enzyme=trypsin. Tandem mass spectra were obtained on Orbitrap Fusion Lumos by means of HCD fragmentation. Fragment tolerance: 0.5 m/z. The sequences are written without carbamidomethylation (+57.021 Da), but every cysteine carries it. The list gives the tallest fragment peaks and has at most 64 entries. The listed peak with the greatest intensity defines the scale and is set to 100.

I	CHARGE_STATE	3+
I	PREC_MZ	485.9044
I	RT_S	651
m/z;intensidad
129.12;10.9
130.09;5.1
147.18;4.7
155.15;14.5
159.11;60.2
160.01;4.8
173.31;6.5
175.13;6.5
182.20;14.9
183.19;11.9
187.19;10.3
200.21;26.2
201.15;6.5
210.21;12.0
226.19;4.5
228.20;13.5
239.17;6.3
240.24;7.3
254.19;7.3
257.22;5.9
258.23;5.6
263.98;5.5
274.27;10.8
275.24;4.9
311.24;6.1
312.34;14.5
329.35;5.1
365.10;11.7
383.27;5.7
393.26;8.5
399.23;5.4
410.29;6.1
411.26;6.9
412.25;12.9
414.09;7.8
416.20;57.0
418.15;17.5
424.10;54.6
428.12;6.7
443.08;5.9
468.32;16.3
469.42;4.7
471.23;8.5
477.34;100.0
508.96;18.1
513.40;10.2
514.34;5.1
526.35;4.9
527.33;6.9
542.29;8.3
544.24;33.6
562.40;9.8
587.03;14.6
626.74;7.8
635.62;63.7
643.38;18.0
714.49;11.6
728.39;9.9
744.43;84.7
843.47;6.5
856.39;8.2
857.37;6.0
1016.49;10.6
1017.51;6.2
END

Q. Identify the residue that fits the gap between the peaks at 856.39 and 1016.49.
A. It works out to 160.10, which fits cysteine (C) with carbamidomethylation (residue mass 160.03).

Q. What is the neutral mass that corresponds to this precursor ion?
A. Neutral mass: 1454.691 Da; formula: (m/z − 1.00728) × 3.

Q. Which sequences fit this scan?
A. SVPGVCGASQTHQK
Estimated confidence: almost certain

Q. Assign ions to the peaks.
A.
- y1, 147.18
- y3, 412.25
- y4, 513.40
- y8, 856.39
- y9, 1016.49
- y9 2+, 508.96
- y11 2+, 587.03
- y12 2+, 635.62
- y12 3+, 424.10
- b2, 187.19
- b7 2+, 329.35
- y1-H2O, 129.12
- b9-H2O 2+, 399.23
- a2, 159.11
- b8 2+ or y6 2+, 365.10
- y6 or b8, 728.39
- y9 isotope, 1017.51

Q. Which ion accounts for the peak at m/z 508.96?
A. m/z 508.96 is due to y9 2+, that is, the last 9 residues (CGASQTHQK), charge 2+.

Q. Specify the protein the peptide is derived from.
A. Probable ATP-dependent RNA helicase DDX52 (DDX52, Q9Y2R4, Homo sapiens), residues 54 to 67.